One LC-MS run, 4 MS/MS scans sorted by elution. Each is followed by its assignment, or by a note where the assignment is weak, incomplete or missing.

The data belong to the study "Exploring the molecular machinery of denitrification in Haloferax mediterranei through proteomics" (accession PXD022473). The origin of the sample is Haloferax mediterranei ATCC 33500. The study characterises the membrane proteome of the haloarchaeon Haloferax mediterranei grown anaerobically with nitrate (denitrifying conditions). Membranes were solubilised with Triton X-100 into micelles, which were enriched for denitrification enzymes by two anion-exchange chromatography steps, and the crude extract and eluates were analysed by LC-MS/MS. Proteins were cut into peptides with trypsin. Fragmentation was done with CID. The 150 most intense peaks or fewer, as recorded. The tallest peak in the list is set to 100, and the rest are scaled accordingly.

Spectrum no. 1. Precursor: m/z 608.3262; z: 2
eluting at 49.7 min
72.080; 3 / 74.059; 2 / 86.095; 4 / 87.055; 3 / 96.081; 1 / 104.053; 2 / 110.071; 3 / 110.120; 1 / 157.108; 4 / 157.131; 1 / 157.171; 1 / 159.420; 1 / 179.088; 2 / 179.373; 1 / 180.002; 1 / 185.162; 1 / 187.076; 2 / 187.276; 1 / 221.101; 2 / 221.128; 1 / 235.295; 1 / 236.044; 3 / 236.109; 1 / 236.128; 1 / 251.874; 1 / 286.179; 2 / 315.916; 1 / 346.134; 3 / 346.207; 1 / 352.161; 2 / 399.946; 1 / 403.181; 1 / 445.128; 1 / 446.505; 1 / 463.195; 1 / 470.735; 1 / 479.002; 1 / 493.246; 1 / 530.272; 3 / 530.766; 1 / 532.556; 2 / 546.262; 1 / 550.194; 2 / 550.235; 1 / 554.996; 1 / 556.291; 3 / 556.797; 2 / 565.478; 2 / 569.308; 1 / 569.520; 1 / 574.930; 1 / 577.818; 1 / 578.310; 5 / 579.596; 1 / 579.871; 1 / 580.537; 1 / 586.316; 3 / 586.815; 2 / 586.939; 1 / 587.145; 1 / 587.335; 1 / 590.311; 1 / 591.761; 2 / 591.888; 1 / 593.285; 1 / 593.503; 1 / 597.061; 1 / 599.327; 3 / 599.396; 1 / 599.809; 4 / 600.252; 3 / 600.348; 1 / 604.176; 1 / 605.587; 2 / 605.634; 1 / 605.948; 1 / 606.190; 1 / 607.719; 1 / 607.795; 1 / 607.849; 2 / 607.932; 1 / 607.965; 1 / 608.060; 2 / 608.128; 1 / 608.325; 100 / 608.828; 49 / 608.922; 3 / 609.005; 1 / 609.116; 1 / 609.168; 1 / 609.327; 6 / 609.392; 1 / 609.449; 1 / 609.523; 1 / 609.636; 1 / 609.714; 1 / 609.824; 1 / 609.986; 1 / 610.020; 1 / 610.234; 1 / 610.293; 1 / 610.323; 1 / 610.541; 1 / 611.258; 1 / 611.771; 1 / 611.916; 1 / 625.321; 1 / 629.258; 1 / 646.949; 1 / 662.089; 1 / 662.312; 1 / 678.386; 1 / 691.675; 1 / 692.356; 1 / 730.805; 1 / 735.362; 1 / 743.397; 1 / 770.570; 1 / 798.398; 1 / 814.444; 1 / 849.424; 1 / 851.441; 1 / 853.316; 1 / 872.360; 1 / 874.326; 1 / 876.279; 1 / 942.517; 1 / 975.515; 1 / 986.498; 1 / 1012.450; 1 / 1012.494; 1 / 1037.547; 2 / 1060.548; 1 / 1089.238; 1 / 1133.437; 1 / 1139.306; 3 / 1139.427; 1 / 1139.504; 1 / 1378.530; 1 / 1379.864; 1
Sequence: no peptide assigned
Neutral mass: 1214.638 Da

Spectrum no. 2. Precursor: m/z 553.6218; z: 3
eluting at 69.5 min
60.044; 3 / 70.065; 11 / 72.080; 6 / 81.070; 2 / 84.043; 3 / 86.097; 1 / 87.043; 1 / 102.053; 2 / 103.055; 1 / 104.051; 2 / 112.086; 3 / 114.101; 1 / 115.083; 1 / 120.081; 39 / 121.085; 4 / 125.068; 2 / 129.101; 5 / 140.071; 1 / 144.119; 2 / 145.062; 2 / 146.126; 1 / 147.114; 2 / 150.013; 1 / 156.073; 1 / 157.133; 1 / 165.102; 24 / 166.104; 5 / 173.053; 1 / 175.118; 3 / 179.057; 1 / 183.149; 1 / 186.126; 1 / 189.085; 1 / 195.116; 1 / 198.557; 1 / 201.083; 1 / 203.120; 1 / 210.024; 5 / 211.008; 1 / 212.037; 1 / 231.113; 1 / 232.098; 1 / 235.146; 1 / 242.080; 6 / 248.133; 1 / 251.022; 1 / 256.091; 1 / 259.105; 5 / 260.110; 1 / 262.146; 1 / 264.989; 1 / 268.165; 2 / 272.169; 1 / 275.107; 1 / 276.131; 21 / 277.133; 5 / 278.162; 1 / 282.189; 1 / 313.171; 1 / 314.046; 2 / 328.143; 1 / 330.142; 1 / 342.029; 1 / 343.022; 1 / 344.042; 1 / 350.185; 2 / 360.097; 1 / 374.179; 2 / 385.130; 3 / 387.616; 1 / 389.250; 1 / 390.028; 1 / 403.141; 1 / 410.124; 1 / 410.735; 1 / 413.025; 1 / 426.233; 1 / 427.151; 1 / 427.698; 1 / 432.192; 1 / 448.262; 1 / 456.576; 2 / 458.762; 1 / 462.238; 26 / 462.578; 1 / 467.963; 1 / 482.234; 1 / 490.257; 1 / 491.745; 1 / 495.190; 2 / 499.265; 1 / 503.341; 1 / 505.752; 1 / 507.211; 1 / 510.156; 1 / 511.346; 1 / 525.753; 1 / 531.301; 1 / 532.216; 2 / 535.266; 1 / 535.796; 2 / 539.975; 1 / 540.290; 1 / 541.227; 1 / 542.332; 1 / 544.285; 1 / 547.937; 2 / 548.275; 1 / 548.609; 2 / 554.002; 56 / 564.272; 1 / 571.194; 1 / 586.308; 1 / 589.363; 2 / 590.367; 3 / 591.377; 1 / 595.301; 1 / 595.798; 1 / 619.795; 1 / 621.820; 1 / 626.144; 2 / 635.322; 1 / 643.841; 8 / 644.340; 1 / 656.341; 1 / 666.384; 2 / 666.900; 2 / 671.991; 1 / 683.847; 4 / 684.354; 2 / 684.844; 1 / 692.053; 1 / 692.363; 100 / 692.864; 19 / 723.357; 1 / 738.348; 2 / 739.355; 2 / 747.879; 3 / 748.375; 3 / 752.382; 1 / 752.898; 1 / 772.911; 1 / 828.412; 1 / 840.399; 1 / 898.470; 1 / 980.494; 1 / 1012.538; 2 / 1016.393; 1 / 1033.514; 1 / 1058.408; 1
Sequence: FQPPRPPTFGEVMR [medium, 80%]
Neutral mass: 1657.844 Da
Assigned peaks: P immonium at 70.065; V immonium at 72.080; E-H2O immonium at 84.043; M immonium at 104.051; R-NH3 immonium at 112.086; F immonium at 120.081; F immonium M+1 at 121.085; y1+ at 175.118; y3++ at 203.120; b2-NH3+ at 259.105; b2-NH3+ M+1 at 260.110; b2+ at 276.131; b2+ M+1 at 277.133; int PPRP at 448.262; precursor-NH3+++ at 547.937; precursor-NH3+++ M+1 at 548.275; precursor-NH3+++ M+2 at 548.609; y10-H2O++ at 586.308; y10++ at 595.301; y10++ M+1 at 595.798; y11-NH3++ at 635.322; y11++ at 643.841; y11++ M+1 at 644.340; y12-NH3++ at 683.847; y12-NH3++ M+1 at 684.354; y12++ at 692.363; y12++ M+1 at 692.864; y6+ at 738.348; y6+ M+1 at 739.355; y13-NH3++ at 747.879; y13-NH3++ M+1 at 748.375; y9+ at 1033.514

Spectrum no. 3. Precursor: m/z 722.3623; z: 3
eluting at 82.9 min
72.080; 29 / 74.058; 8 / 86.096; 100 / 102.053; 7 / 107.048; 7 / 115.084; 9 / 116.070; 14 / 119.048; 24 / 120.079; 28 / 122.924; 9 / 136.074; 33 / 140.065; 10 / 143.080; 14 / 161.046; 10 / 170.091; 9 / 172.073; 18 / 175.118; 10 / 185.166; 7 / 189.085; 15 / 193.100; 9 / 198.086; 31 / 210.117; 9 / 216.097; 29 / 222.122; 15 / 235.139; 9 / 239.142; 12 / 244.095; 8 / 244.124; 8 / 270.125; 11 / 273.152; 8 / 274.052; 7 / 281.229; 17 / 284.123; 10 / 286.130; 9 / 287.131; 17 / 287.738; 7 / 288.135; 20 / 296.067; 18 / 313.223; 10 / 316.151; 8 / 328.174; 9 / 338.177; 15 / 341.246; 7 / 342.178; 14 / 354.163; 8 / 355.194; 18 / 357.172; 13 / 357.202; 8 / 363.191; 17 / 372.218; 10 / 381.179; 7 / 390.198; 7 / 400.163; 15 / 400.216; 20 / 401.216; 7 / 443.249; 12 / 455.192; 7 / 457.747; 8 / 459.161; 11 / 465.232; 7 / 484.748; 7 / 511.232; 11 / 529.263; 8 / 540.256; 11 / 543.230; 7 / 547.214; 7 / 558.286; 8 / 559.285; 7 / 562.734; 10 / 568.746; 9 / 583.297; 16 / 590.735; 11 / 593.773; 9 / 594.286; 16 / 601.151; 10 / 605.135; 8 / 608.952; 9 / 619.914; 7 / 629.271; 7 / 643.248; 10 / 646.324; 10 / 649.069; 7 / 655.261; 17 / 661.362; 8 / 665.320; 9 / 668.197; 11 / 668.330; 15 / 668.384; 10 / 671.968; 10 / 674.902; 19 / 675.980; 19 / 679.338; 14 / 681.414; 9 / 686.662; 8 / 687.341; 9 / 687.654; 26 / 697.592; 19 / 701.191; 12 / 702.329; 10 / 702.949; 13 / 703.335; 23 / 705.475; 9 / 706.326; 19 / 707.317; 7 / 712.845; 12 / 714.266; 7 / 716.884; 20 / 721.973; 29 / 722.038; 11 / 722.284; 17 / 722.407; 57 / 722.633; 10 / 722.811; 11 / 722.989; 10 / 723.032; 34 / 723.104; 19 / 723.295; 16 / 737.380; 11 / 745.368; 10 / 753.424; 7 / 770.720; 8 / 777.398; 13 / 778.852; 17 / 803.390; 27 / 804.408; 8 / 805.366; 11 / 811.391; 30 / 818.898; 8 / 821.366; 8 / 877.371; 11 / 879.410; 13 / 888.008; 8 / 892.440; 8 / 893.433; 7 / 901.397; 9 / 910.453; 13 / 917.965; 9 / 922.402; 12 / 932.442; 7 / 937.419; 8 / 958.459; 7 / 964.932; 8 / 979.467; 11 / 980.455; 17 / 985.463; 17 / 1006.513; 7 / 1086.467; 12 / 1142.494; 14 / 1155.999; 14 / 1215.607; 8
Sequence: none found
Neutral mass: 2164.065 Da

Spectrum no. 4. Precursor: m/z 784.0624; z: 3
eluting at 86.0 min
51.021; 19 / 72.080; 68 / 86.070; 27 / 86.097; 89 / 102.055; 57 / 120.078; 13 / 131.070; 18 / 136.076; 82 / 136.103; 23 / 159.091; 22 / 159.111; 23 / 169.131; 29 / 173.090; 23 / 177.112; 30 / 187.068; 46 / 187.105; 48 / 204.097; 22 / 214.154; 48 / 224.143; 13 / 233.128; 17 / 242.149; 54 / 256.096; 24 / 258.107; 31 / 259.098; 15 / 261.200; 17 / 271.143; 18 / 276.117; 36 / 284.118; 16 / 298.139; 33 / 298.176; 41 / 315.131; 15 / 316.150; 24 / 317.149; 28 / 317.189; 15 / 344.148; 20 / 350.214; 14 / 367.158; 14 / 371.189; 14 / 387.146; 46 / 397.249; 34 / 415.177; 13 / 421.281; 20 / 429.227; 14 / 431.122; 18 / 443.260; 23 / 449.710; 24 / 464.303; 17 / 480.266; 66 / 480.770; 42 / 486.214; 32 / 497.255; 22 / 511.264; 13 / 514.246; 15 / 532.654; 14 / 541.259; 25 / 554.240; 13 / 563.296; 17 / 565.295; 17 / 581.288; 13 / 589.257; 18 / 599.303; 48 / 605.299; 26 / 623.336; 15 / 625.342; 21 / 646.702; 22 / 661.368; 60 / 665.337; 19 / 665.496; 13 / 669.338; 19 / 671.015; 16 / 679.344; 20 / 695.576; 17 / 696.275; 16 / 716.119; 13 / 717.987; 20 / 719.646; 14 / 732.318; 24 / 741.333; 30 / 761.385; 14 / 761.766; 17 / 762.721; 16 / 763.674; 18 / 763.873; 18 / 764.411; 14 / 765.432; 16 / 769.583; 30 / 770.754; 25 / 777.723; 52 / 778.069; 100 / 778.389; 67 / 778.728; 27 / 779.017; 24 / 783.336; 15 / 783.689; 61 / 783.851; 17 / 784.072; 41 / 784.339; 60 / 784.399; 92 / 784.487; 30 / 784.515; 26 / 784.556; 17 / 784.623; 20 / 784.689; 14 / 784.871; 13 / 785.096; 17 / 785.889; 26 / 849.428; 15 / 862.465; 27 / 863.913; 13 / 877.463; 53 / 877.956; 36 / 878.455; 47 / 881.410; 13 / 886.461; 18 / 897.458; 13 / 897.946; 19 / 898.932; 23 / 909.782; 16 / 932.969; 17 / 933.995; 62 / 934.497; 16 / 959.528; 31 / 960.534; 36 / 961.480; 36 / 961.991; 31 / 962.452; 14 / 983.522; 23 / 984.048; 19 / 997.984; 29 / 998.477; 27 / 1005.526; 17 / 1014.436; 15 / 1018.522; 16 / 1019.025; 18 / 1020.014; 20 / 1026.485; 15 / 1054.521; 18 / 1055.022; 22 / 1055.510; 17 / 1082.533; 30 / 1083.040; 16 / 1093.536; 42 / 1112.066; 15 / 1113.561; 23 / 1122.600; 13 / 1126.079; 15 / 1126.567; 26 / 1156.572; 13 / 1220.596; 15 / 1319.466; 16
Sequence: VSELGADVVLDYSRDDLADAVK [very low, 35%]
Neutral mass: 2349.165 Da
Assigned peaks: V immonium at 72.080; L/I immonium at 86.097; E immonium at 102.055; Y immonium at 136.076; y3++ at 159.111; b2+ at 187.105; int LGA at 242.149; int ADA at 258.107; b3-H2O+ at 298.139; b3+ at 316.150; int ELGA at 371.189; int DDLA at 415.177; b4+ at 429.227; precursor-H2O+++ at 778.069; precursor-NH3+++ at 778.389; precursor-NH3+++ M+1 at 778.728; y16++ at 897.458; y17++ at 932.969; y18++ at 961.480; b10+ at 983.522; y20++ at 1082.533; y20++ M+1 at 1083.040; b21-H2O++ at 1093.536; y21++ at 1126.079